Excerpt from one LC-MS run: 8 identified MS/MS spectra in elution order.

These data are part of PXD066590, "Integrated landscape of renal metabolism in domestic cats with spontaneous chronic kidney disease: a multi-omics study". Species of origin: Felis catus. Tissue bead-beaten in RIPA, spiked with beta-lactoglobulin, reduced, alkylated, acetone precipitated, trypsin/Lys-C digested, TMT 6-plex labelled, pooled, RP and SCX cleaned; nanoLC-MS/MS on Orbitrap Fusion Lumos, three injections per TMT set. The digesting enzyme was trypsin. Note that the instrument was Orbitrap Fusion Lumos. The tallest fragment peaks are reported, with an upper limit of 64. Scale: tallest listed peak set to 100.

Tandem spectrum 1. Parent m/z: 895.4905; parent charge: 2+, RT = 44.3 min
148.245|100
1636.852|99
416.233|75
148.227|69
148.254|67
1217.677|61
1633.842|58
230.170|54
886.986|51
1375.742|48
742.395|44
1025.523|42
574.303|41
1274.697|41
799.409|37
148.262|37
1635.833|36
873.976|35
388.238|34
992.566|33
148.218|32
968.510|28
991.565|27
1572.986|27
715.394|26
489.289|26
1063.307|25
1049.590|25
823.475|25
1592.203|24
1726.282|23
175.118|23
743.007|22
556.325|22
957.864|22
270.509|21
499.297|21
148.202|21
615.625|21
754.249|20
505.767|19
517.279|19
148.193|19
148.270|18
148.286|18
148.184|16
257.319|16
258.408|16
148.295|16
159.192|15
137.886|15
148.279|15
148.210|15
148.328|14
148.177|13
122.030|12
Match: [+229.1629]-GETGPAGPAGPIGPVGAR
Estimated confidence: very high
Elemental formula: C75[13C]4H129N22[15N]O24; Bond coverage: 9 of 17; Precursor neutral mass: 1788.966 Da; Order not fixed by the main ion series: G1-E2, P5-A6, P8-A9, G10-I12, P14-A17
Assignments: {"y1": 175.118, "cleaved tag": 230.170, "a2": 388.238, "b2": 416.233, "a3": 489.289, "y5": 499.297, "b3": 517.279, "y6": 556.325, "b4": 574.303, "b6": 742.395, "b7": 799.409, "y9": 823.475, "precursor-NH3++": 886.986, "y11": 991.565, "y11 13C": 992.566}

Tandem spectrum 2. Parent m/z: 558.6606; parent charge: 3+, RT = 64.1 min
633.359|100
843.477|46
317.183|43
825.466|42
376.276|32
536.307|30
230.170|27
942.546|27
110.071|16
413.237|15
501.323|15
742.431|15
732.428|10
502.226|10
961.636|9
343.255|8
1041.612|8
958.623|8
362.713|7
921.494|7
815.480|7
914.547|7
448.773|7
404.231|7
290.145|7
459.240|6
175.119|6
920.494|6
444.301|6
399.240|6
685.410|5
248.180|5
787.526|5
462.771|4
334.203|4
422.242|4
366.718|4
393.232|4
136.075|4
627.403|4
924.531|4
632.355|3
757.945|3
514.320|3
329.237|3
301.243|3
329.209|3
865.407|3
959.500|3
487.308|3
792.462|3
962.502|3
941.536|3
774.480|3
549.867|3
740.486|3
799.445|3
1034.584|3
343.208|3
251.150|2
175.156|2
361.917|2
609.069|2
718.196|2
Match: [+229.1629]-ITGPSGTVVPC[+57.0215]K[+229.1629]
Estimated confidence: very high
Elemental formula: C68[13C]8H130N16[15N]2O21S; Bond coverage: 10 of 11; Precursor neutral mass: 1672.960 Da; Order not fixed by the main ion series: P4-S5
Assignments: {"cleaved tag": 230.170, "y3++": 317.183, "b1": 343.255, "y4++": 366.718, "y1": 376.276, "b2": 444.301, "b3": 501.323, "y2": 536.307, "y3": 633.359, "b5": 685.410, "y4": 732.428, "b6": 742.431, "a7": 815.480, "b7-H2O": 825.466, "b7": 843.477, "a8": 914.547, "b8-H2O": 924.531, "b8": 942.546, "b9": 1041.612}

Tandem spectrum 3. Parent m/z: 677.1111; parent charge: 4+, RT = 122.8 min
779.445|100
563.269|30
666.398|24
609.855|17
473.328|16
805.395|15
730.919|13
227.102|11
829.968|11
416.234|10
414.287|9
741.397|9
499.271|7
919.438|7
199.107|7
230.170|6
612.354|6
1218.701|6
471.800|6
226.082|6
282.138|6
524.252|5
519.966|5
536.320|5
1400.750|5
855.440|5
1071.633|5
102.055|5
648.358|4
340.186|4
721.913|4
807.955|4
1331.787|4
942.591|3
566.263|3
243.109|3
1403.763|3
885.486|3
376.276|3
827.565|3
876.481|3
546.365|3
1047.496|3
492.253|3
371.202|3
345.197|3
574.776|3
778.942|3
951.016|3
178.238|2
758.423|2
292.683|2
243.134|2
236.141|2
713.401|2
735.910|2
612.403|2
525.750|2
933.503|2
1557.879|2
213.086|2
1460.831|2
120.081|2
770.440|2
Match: [+229.1629]-DAM[+15.9949]LENQTPELFEDVVRPK[+229.1629]
Estimated confidence: very high
Elemental formula: C113[13C]8H195N27[15N]2O38S; Bond coverage: 15 of 18; Precursor neutral mass: 2704.415 Da; Order not fixed by the main ion series: L4-E5, V15-R17
Assignments: {"immonium E": 102.055, "immonium F": 120.081, "TP internal": 199.107, "PE internal": 227.102, "cleaved tag": 230.170, "NQ internal": 243.109, "LE internal": 243.134, "PEL internal": 340.186, "b1": 345.197, "y1": 376.276, "y5++": 414.287, "b2": 416.234, "y6++": 471.800, "y2": 473.328, "b3-CH4SO": 499.271, "y11+++": 519.966, "y7++": 536.320, "b3": 563.269, "y8++": 609.855, "b4-CH4SO": 612.354, "y3-NH3": 612.403, "y9++": 666.398, "y10-H2O++": 721.913, "y10++": 730.919, "b5-CH4SO": 741.397, "y11-H2O++": 770.440, "y11++": 779.445, "b5": 805.395, "y5": 827.565, "y12++": 829.968, "b6-CH4SO": 855.440, "y13-NH3++": 885.486, "b6": 919.438, "y6": 942.591, "y14++": 951.016, "b7": 1047.496, "y7": 1071.633, "y8": 1218.701, "y9": 1331.787, "y10": 1460.831, "y11": 1557.879}

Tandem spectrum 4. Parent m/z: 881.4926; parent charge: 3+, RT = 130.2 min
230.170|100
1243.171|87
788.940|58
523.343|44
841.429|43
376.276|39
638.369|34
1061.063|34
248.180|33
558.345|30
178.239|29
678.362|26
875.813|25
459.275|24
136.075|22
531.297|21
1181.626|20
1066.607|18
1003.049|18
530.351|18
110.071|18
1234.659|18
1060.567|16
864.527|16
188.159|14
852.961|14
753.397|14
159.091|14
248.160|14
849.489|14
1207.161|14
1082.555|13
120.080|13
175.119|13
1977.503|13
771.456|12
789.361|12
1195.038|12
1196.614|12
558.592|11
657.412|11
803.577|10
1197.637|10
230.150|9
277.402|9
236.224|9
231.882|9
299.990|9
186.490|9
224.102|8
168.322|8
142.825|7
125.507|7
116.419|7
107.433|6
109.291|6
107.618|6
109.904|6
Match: [+229.1629]-GTAVVNGEFK[+229.1629]DLSLDDFK[+229.1629]
Estimated confidence: very high
Elemental formula: C111[13C]12H195N24[15N]3O36; Bond coverage: 10 of 17; Precursor neutral mass: 2641.456 Da; Order not fixed by the main ion series: G1-A3, G7-K10, L12-L14
Assignments: {"immonium F": 120.080, "cleaved tag": 230.170, "y1": 376.276, "b3": 459.275, "y2": 523.343, "a4": 530.351, "b4": 558.345, "y3": 638.369, "b5": 657.412, "y4": 753.397, "b6": 771.456, "b11++": 788.940, "precursor-NH3+++": 875.813, "b15++": 1003.049, "b16++": 1060.567, "b16++ 13C": 1061.063, "y7": 1066.607, "y8": 1181.626}

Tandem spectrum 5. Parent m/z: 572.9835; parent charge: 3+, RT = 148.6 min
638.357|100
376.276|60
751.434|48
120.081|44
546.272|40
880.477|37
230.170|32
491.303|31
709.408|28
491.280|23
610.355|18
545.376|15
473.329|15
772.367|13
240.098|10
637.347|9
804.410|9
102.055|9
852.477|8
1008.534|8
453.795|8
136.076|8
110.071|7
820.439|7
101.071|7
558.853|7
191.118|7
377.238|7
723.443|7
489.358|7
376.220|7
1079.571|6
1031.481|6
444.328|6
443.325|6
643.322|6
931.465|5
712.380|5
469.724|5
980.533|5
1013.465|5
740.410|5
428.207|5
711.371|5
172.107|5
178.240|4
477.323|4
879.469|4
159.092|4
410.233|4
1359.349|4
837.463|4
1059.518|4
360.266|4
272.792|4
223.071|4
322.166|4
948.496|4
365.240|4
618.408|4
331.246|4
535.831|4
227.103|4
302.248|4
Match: [+229.1629]-FNFLEQAFDK[+229.1629]
Estimated confidence: very high
Elemental formula: C76[13C]8H123N15[15N]2O21; Bond coverage: 8 of 9; Precursor neutral mass: 1715.929 Da; Order not fixed by the main ion series: F3-L4
Assignments: {"immonium Q": 101.071, "immonium E": 102.055, "immonium F": 120.081, "cleaved tag": 230.170, "y1": 376.276, "b1": 377.238, "y5-H2O++": 410.233, "b2": 491.280, "y2": 491.303, "a3": 610.355, "y4": 709.408, "a4": 723.443, "b4": 751.434, "y5-NH3": 820.439, "y5": 837.463, "a5": 852.477, "b5": 880.477, "y6-H2O": 948.496, "a6": 980.533, "b6": 1008.534, "b7": 1079.571}

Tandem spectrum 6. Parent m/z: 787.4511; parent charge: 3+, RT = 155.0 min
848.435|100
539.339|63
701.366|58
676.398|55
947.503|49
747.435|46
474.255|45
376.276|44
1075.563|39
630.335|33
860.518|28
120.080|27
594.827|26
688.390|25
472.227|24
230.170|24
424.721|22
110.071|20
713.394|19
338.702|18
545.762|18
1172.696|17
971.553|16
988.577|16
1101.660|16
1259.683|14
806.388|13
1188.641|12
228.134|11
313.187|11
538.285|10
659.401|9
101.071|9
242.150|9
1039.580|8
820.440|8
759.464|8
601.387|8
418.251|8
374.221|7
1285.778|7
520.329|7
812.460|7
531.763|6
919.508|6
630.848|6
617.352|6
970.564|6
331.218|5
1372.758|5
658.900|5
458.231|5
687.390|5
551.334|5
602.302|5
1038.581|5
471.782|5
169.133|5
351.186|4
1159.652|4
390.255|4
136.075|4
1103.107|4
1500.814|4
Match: [+229.1629]-TSPDAFVQLALQLAHYK[+229.1629]
Estimated confidence: very high
Elemental formula: C104[13C]8H176N24[15N]2O29; Bond coverage: 15 of 16; Precursor neutral mass: 2359.331 Da; Order not fixed by the main ion series: P3-D4
Assignments: {"immonium Q": 101.071, "immonium H": 110.071, "immonium F": 120.080, "immonium Y": 136.075, "VQ internal": 228.134, "cleaved tag": 230.170, "QL internal": 242.150, "QLA internal": 313.187, "b1": 331.218, "y3++": 338.702, "y4++": 374.221, "y1": 376.276, "a2": 390.255, "b2": 418.251, "y2": 539.339, "y7++": 551.334, "b4": 630.335, "y3": 676.398, "b5": 701.366, "y4": 747.435, "a6": 820.440, "b6": 848.435, "y5": 860.518, "a7": 919.508, "b7": 947.503, "y6-NH3": 971.553, "y6": 988.577, "b8": 1075.563, "y7": 1101.660, "y8": 1172.696, "b9": 1188.641, "b10": 1259.683, "y9": 1285.778, "b11": 1372.758, "b12": 1500.814}

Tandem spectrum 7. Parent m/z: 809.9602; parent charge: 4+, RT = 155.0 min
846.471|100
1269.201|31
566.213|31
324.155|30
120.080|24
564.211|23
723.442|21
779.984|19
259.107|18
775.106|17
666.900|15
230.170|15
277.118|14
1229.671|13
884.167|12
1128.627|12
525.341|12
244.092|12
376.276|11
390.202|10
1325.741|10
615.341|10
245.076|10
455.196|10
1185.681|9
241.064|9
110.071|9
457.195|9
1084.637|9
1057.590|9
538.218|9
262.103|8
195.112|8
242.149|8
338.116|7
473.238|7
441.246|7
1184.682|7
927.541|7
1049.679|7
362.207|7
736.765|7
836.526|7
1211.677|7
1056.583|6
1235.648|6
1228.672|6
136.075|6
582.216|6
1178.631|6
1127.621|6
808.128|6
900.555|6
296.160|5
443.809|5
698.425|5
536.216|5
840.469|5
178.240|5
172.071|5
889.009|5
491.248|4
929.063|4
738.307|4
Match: [+229.1629]-K[+229.1629]VVTYPGELLLQGVHDDVDIVLLQD
Estimated confidence: very high
Elemental formula: C142[13C]8H244N32[15N]2O44; Bond coverage: 15 of 24; Precursor neutral mass: 3235.812 Da; Order not fixed by the main ion series: K1-T4, P6-E8, V14-H15, V21-L23, Q24-D25
Assignments: {"immonium H": 110.071, "immonium Y": 136.075, "cleaved tag": 230.170, "LQ internal": 242.149, "y2-H2O": 244.092, "y2-NH3": 245.076, "y2": 262.103, "b4++": 443.809, "b5++": 525.341, "b8++": 666.900, "b15+++": 698.425, "b9++": 723.442, "b16+++": 736.765, "b17+++": 775.106, "b10++": 779.984, "b18+++": 808.128, "b11++": 836.526, "b19+++": 846.471, "b20+++": 884.167, "b12++": 900.555, "b13++": 929.063, "b5": 1049.679, "b19++": 1269.201, "b20++": 1325.741}

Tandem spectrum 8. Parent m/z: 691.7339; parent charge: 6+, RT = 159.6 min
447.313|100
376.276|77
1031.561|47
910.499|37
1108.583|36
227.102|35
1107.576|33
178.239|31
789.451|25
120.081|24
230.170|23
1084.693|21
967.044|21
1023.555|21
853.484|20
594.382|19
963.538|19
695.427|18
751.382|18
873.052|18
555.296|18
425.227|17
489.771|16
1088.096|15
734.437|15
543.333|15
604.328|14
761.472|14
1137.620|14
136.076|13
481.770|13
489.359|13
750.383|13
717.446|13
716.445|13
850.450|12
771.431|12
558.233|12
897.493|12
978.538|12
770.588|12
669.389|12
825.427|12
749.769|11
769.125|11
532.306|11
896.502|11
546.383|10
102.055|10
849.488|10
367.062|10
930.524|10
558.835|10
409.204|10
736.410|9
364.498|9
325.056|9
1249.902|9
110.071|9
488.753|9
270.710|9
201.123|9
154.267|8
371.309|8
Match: [+229.1629]-IAELEMGLLHLQQNIEIPEISLPIHPIITNVAK[+229.1629]
Estimated confidence: high
Elemental formula: C184[13C]8H320N44[15N]2O52S; Bond coverage: 14 of 32; Precursor neutral mass: 4144.360 Da; Order not fixed by the main ion series: I1-E3, L4-Q12, P18-E19, I20-L22, P23-H25, P26-I28, T29-N30
Assignments: {"immonium E": 102.055, "immonium H": 110.071, "cleaved tag": 230.170, "y1": 376.276, "y2": 447.313, "b3": 543.333, "y3": 546.383, "y17+++": 695.427, "y11++": 716.445, "y5": 761.472, "b12++": 789.451, "b13++": 853.484, "y14++": 873.052, "b14++": 910.499, "b15++": 967.044, "b16++": 1031.561, "y8": 1084.693, "b17++": 1088.096}